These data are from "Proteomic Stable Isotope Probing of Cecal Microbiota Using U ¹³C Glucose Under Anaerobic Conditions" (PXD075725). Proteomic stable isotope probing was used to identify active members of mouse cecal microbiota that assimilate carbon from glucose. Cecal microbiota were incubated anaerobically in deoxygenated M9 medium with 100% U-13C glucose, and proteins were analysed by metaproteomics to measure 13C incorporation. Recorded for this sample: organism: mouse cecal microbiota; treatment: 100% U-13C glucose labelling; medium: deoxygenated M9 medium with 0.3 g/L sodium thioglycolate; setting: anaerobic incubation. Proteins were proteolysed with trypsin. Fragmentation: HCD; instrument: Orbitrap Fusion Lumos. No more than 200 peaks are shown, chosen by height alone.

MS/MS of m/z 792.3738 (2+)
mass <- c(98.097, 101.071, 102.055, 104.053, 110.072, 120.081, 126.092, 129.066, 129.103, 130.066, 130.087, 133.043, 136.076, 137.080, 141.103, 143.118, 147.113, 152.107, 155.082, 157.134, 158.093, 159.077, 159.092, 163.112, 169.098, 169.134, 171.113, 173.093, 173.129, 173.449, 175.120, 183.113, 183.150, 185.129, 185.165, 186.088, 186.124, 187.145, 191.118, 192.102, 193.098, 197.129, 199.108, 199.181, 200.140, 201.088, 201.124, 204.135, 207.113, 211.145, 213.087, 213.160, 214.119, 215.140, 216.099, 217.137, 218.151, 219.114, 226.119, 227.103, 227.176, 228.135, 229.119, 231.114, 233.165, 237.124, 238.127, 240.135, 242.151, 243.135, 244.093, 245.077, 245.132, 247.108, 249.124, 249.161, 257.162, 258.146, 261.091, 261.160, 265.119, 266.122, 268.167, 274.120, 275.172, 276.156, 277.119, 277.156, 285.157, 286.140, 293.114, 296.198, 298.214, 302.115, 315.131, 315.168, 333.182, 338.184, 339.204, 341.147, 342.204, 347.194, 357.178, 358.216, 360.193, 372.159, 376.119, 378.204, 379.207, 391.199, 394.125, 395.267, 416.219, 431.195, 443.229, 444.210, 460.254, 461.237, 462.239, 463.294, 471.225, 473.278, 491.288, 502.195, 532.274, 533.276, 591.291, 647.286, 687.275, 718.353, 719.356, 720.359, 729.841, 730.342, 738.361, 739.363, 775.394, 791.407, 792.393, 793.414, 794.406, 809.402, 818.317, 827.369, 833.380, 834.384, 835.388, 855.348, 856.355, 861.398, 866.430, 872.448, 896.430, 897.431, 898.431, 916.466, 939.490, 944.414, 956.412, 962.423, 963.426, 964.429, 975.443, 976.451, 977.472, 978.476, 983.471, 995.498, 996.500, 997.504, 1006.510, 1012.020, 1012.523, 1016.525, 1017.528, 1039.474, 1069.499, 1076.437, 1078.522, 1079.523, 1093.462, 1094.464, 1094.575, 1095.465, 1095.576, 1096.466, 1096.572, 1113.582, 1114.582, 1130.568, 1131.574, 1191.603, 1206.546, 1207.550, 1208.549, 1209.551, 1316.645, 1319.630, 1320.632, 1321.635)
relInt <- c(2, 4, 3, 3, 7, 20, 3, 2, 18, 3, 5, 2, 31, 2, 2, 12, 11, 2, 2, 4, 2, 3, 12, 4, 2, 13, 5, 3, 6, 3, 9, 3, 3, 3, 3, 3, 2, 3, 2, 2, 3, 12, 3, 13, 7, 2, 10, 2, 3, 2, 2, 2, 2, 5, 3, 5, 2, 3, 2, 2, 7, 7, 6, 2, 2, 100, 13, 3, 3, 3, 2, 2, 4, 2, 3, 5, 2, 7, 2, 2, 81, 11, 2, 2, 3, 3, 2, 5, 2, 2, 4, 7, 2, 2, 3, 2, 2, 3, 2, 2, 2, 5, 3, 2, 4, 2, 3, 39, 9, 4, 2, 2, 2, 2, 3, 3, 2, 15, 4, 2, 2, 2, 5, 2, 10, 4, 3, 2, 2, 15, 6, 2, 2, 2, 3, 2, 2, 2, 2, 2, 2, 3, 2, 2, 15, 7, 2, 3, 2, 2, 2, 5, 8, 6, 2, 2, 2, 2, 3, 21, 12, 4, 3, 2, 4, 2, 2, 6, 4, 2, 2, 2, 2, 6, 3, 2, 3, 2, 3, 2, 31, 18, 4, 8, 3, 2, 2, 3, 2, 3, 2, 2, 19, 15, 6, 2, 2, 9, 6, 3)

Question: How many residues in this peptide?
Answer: It contains 13 residues.

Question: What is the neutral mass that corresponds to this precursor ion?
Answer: First m/z − 1.00728, then × 2: 1582.733 Da.

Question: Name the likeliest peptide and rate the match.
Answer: TYLLMEDWANAEK
Conf.: 99%

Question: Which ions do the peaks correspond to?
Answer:
imm E: 102.055
imm M: 104.053
y1-H2O: 129.103
y1-NH3: 130.087
imm Y: 136.076
imm Y M+1: 137.080
y1: 147.113
int. AN-CO: 158.093
imm W: 159.092
int. AE-CO: 173.093
int. AN: 186.088
int. LL-CO: 199.181
int. AE: 201.088
int. LM-CO: 217.137
int. LL: 227.176
a2: 237.124
a2 M+1: 238.127
int. ED: 245.077
int. LM: 245.132
b2-H2O: 247.108
int. YL-CO: 249.161
y2-H2O: 258.146
int. ME: 261.091
b2: 265.119
b2 M+1: 266.122
int. DW-CO: 274.120
y2: 276.156
int. YL: 277.156
int. DW: 302.115
int. NAE: 315.131
y3: 347.194
int. LLM: 358.216
b3-H2O: 360.193
int. MED: 376.119
b3: 378.204
b3 M+1: 379.207
y4-H2O: 443.229
y4-NH3: 444.210
y4: 461.237
y4 M+1: 462.239
a4: 463.294
b4-H2O: 473.278
b4: 491.288
int. EDWA: 502.195
y5: 532.274
y5 M+1: 533.276
y6: 718.353
y6 M+1: 719.356
y6 M+2: 720.359
y7: 833.380
y7 M+1: 834.384
y7 M+2: 835.388
y8-H2O: 944.414
y8: 962.423
y8 M+1: 963.426
y8 M+2: 964.429
y9-NH3: 1076.437
y9: 1093.462
y9 M+1: 1094.464
y9 M+2: 1095.465
y9 M+3: 1096.466
y10: 1206.546
y10 M+1: 1207.550
y10 M+2: 1208.549
y10 M+3: 1209.551
y11: 1319.630
y11 M+1: 1320.632
y11 M+2: 1321.635

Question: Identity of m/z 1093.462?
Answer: The peak at m/z 1093.462 belongs to y9, i.e. the last 9 residues (MEDWANAEK), charge 1+.

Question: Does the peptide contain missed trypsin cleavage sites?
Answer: Zero.

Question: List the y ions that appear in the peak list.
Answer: y1, y2, y3, y4, y5, y6, y7, y8, y9, y10 and y11.

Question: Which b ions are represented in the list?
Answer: b2, b3 and b4.